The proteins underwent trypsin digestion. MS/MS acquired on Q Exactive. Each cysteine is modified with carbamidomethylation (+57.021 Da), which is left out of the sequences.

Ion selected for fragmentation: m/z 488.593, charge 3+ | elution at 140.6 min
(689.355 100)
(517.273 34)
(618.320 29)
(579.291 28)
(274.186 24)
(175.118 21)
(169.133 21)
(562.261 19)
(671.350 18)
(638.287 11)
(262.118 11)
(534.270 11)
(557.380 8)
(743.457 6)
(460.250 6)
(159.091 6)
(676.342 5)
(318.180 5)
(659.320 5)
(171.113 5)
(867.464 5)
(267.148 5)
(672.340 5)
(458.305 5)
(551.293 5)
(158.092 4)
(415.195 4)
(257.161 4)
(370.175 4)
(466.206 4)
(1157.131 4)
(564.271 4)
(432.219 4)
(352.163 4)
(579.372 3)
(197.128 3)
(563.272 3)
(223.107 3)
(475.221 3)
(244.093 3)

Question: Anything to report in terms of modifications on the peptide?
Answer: No.

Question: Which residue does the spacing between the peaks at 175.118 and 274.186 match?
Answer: A difference of 99.068 is observed; it matches valine (V), residue mass 99.068.

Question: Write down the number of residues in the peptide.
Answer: Number of residues: 14.

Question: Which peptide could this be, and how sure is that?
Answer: IGFFNPVATGGEVR (very high, 99%)

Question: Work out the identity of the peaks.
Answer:
158.092: y1-NH3
169.133: int. PV-CO
171.113: b2
175.118: y1
197.128: int. PV
244.093: int. GGE
257.161: y2-NH3
262.118: int. FN
274.186: y2
318.180: b3
352.163: int. GFF
460.250: y4
466.206: int. GFFN
517.273: y5
551.293: a5
562.261: b5-NH3
579.291: b5
618.320: y6
659.320: b6-NH3
671.350: y7-H2O
676.342: b6
689.355: y7
867.464: y9-H2O

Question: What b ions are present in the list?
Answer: b2, b3, b5 and b6.

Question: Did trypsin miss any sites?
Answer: None present.

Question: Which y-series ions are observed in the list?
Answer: y1, y2, y4, y5, y6 and y7.

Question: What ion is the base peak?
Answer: Ion: y7. m/z: 689.355. Corresponds to the last 7 residues (ATGGEVR), charge 1+.